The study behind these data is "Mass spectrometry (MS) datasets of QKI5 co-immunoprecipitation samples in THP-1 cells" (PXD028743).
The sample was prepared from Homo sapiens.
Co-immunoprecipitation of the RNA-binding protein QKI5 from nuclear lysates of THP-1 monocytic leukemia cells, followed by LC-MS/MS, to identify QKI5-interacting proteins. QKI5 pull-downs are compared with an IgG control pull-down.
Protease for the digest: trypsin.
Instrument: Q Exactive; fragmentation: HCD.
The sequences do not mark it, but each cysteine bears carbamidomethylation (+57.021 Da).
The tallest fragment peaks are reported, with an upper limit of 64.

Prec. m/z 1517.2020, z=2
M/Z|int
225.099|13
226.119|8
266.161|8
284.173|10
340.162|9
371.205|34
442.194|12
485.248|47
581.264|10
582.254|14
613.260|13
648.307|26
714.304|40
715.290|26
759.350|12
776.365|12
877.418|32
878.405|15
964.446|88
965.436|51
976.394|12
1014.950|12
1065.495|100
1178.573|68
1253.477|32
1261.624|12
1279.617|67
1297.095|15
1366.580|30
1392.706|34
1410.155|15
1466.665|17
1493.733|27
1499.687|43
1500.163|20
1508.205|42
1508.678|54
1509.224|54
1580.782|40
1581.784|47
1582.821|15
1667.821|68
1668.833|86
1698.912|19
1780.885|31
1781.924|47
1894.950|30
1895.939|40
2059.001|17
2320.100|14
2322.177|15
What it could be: {"TPQNSADCTYN[Deamidated]LSSTLTLTSTQYNSHK": 0.65, "TPQN[Deamidated]SADCTYNLSSTLTLTSTQYNSHK": 0.20, "TPQ[Deamidated]NSADCTYNLSSTLTLTSTQYNSHK": 0.10}
The doubt is over which residue is modified.
Measured neutral mass: 3032.389 Da
Peak assignments for the leading candidate:
y9+ 1065.495
y8+ 964.446
y15+ 13C 1668.833
y15+ 1667.821
y10+ 1178.573
y11+ 1279.617
p-NH3++ 1508.678
y4+ 485.248
y14+ 13C 1581.784
p-H2O++ 1508.205
y14+ 1580.782
b7+ 714.304
y17+ 1895.939
y3+ 371.205
y12+ 1392.706
b11+ 1253.477
y7+ 877.418
y16+ 1780.885
b12+ 1366.580
y13+ 1493.733
y5+ 648.307
y26++ 1466.665
y18+ 2059.001
y23++ 1297.095
y20+ 2320.100
b6-NH3+ 582.254
internal SH 225.099
internal PQNSAD 613.260
y11-H2O+ 1261.624
y6-NH3+ 759.350
y6+ 776.365
y2+ 284.173
b6-H2O+ 581.264
internal PQN 340.162
internal PQ 226.119
y2-H2O+ 266.161